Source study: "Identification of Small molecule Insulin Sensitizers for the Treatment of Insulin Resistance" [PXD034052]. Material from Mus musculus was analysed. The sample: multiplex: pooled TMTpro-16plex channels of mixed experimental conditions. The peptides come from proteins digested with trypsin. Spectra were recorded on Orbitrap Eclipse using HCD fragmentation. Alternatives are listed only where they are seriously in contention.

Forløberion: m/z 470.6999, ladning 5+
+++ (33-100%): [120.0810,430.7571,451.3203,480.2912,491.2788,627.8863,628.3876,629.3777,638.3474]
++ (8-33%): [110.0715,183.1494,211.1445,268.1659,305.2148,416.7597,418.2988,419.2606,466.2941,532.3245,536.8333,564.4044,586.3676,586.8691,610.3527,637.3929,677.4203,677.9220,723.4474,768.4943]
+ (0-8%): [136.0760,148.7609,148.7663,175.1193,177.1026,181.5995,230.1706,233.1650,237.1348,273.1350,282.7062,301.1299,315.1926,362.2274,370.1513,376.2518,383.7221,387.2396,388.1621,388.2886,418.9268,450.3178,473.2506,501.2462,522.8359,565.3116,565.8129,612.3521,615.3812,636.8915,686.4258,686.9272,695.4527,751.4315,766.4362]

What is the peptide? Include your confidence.
(tmtpro)-LPAHHVIVTVPLGFLK(tmtpro)
Certainty: high

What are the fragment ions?
y1 = 451.3203 | y2 = 564.4044 | y2++ = 282.7062 | y4 = 768.4943 | y15^5 = 387.2396 | b1 = 418.2988 | b4 = 723.4474 | b4++ = 362.2274 | b5++ = 430.7571 | b6++ = 480.2912 | b7++ = 536.8333 | b8++ = 586.3676 | b9++ = 636.8915 | b10++ = 686.4258 | b9-H2O++ = 627.8863 | b10-H2O++ = 677.4203 | a4 = 695.4527 | PL-CO internal = 183.1494 | PL internal = 211.1445 | HV internal = 237.1348 | PLG internal = 268.1659 | immonium H = 110.0715 | immonium F = 120.0810 | cleaved tag = 305.2148 | b9-H2O++ isotope = 628.3876